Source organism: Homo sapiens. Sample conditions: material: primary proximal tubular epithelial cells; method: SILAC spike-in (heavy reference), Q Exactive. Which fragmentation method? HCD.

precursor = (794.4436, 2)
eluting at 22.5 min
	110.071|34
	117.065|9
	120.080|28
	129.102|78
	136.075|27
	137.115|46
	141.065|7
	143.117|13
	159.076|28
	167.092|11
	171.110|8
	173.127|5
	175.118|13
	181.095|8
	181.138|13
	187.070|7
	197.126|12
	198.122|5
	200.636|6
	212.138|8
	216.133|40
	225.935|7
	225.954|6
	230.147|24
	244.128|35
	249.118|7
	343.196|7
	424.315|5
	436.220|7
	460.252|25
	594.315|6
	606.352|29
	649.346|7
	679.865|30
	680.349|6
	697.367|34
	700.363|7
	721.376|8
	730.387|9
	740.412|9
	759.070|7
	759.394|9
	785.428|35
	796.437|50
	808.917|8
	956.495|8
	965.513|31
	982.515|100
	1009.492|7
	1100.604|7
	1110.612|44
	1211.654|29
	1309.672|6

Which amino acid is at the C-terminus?
R, arginine.

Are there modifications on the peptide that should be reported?
No modification to report.

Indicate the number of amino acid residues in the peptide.
13 amino acid residues.

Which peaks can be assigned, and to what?
175.118 y1 +R, 697.367 y6, 796.437 y7 +V, 982.515 y8 +W, 1110.612 y9 +K, 1211.654 y10 +T, 679.865 y11 2+ +F, 730.387 y12 2+ +T, 230.147 b2 +KT, 606.352 b5 +FTK, 721.376 y12-H2O 2+, 212.138 b2-H2O, 460.252 b4-H2O, 785.428 parent-H2O 2+, 110.071 H immonium, 120.080 F immonium

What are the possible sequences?
KTFTKWVNSHLAR (very strong, 99%)

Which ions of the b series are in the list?
b2 and b5.

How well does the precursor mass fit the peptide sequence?
Theoretical m/z = 794.4413, thus error = +2.8 ppm.

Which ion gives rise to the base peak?
Assignment for m/z 982.515: y8, i.e. the last 8 residues (WVNSHLAR), charge 1+.

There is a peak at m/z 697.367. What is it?
Identity of m/z 697.367: y6 - the last 6 residues (NSHLAR), charge 1+.